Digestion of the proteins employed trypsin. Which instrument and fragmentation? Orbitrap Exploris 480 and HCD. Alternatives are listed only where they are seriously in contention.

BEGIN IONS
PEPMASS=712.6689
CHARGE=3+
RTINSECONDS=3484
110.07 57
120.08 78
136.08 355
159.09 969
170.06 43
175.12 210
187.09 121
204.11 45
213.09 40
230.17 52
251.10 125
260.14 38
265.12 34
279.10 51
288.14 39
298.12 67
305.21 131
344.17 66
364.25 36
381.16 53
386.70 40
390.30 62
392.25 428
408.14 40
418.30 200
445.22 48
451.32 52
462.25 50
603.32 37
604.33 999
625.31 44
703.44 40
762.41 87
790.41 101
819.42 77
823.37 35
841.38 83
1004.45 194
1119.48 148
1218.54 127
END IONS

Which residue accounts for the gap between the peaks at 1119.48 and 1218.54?
It works out to 99.06, which fits valine (V) (residue mass 99.07).

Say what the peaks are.
175.12 y1; 462.25 y3; 625.31 y4; 841.38 y6; 1004.45 y7; 1119.48 y8; 1218.54 y9; 392.25 b1; 604.33 b3; 790.41 b4; 344.17 y2-NH3; 445.22 y3-NH3; 823.37 y6-H2O; 364.25 a1; 762.41 a4; 213.09 internal PD; 251.10 internal SY; 260.14 internal TW-CO; 265.12 internal YT; 279.10 internal DY; 288.14 internal TW; 408.14 internal DYE; 136.08 Y immonium; 159.09 W immonium; 305.21 whole tag

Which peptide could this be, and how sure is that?
* (+304.21)-SPDWQVDYESYTWR (confidence 99%)

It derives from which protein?
Elongation factor 1-gamma (EEF1G, P26641), residues 387 to 400.

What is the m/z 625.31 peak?
The ion y4 accounts for m/z 625.31: the last 4 residues (YTWR), charge 1+.

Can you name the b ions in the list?
b1, b3 and b4.

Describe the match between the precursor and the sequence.
The theoretical m/z is 712.6713, which gives an error of -3.4 ppm.